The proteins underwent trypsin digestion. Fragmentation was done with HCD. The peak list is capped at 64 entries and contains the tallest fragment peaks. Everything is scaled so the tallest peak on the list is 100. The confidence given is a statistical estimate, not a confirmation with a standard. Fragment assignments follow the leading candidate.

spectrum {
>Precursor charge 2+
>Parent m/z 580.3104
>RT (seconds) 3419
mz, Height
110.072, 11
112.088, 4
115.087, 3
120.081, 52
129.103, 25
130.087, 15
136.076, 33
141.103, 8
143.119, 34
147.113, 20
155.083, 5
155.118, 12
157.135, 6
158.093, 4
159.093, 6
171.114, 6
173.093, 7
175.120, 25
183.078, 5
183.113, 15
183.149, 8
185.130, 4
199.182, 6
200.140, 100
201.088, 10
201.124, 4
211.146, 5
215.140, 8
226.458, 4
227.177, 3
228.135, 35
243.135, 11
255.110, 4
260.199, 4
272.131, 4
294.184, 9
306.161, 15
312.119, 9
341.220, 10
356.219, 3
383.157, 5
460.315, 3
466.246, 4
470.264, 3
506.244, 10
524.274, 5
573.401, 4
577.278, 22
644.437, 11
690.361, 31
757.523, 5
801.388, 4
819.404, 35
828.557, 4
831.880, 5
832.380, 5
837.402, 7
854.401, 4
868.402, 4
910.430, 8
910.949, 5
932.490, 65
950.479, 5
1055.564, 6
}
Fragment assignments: 175.120 y1 +R, 306.161 y2 +M, 506.244 y4 +AE, 577.278 y5 +A, 690.361 y6 +L, 819.404 y7 +E, 932.490 y8 +L, 228.135 b2 +NI, 341.220 b3 +L, 470.264 b4 +E, 158.093 y1-17, 801.388 y7-18, 200.140 a2, 157.135 LA-28 internal, 185.130 LA internal, 199.182 IL-28 internal, 215.140 LE-28 internal, 227.177 IL internal, 243.135 LE internal, 356.219 ILE internal, 112.088 immonium R-17
Best match: NILELAAEMR
Estimated confidence: high, 99%
Competing matches: none found
Precursor error: -0.4 ppm
Matched intensity: 50%
Bonds covered: 7 of 9
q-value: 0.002
Measured neutral mass: 1158.606 Da
Residues whose order the peaks leave open: N1-I2, A7-E8
Another precursor seems to contribute: EAEAIALSILK (2+), giving 147.113 y1, 201.088 b2, 260.199 y2, 460.315 y4, 573.401 y5, 644.437 y6, 757.523 y7, 828.557 y8